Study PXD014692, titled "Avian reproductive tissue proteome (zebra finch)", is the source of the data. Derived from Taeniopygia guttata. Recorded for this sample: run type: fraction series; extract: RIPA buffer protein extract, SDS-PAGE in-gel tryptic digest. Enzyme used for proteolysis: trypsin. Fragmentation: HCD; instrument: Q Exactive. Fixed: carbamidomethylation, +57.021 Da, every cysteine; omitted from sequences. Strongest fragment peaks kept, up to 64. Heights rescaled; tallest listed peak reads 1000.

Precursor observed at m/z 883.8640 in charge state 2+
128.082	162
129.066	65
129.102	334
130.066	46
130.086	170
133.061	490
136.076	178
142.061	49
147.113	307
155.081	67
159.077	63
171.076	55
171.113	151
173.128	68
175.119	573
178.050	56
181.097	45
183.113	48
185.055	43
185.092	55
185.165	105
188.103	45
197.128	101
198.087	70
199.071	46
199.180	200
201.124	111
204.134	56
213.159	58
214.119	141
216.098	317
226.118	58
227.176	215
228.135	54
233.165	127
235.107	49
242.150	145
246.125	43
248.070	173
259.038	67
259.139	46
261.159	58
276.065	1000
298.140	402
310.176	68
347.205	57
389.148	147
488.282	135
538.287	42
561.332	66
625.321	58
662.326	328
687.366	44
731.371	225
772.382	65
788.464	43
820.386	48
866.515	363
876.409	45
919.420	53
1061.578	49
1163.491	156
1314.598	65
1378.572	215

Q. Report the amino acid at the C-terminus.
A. Lysine [K].

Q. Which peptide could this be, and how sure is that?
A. DCISQDEM[+15.9949]FSDIYK
Certainty: high, 99%

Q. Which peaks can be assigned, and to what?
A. b2 276.065 | y1-18 129.102 | y1 147.113 | y11 1378.572 | immonium Y 136.076 | a2 248.070 | y1-17 130.086 | y9 1163.491 | b3 389.148 | y2 310.176 | y6 772.382 | y5 625.321 | y7 919.420 | y4 538.287

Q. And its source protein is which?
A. Tumor protein, translationally-controlled 1 (TPT1, A0A674GUS9), residues 6 to 19.

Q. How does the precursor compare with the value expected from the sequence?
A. Error in ppm: -2.3 (calculated m/z 883.8660).

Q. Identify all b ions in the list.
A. b2 and b3.